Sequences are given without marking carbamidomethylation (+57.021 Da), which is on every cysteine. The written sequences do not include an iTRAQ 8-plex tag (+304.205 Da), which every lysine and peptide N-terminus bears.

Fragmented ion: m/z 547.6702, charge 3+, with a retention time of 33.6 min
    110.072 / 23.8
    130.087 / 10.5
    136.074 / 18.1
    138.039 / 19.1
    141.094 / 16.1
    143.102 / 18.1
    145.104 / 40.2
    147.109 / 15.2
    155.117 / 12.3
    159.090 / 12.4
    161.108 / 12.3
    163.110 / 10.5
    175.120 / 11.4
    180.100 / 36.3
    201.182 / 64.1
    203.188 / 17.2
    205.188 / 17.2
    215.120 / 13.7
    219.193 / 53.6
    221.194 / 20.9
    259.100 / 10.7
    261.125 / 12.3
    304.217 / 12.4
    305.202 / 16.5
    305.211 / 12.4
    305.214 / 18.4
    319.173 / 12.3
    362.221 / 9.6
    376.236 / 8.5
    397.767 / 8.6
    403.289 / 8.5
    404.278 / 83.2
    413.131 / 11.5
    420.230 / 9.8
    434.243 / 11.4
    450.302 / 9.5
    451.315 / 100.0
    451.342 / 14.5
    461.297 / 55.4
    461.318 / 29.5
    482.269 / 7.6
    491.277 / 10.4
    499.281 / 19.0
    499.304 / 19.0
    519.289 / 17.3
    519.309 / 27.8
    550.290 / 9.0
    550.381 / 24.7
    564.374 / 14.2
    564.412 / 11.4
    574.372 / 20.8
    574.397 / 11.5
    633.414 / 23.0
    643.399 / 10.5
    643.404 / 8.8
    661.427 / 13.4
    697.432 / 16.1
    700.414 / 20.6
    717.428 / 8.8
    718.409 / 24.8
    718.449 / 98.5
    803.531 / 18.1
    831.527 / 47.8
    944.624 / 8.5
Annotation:
- 451.32: y1 +K
- 550.38: y2 +V
- 697.43: y3 +M[+15.9949]
- 404.28: b1 +V
- 461.30: b2 +G
- 574.40: b3 +L
- 661.43: b4 +S
- 718.45: b5 +G
- 831.53: b6 +I
- 944.62: b7 +L
- 643.40: b4-H2O
- 700.41: b5-H2O
- 803.53: a6
- 305.21: cleaved tag
Likeliest peptide: VGLSGILM[+15.9949]VK
Match confidence: near certain
Formula: C60[13C]14H133N17[15N]2O19S; Calculated monoisotopic mass: 1640.0156 Da; Precursor error: -16.3 ppm; Share of listed intensity explained: 38%; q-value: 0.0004

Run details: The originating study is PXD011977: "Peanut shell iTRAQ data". Source species: Arachis hypogaea. Conditions of this sample: run type: fraction series; material: shell; extract: high-pH reversed-phase peptide fraction; itraq channels: mixed treatment conditions. The protease here was trypsin. Run on TripleTOF 5600.